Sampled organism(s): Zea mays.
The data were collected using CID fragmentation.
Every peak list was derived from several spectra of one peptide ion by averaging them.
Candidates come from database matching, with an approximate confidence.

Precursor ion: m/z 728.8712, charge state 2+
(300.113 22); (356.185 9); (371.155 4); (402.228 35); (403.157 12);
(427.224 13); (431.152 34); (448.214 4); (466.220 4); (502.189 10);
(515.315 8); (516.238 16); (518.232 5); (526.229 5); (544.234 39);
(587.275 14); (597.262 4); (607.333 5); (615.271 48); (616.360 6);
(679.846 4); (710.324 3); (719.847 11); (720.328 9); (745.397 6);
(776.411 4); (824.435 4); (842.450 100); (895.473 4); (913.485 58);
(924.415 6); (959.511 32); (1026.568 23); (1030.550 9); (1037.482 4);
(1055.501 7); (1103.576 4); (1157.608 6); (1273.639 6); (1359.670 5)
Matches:
#1 PSDMLAPETLPTGK, 99%
Modified residues: none; Molecular formula: C63H105N15O22S; Monoisotopic mass: 1455.7279 Da; Order not fixed by the main ion series: S2-D3, P11-K14
Assigned peaks: 300.113 [b3], 402.228 [y4], 403.157 [a4], 431.152 [b4], 515.315 [y5], 516.238 [a5], 526.229 [b5-H2O], 544.234 [b5], 587.275 [a6], 597.262 [b6-H2O], 615.271 [b6], 616.360 [y6], 719.847 [parent-H2O²⁺], 745.397 [y7], 824.435 [y8-H2O], 842.450 [y8], 895.473 [y9-H2O], 913.485 [y9], 1026.568 [y10], 1037.482 [b10-H2O], 1055.501 [b10], 1157.608 [y11], 1359.670 [y13]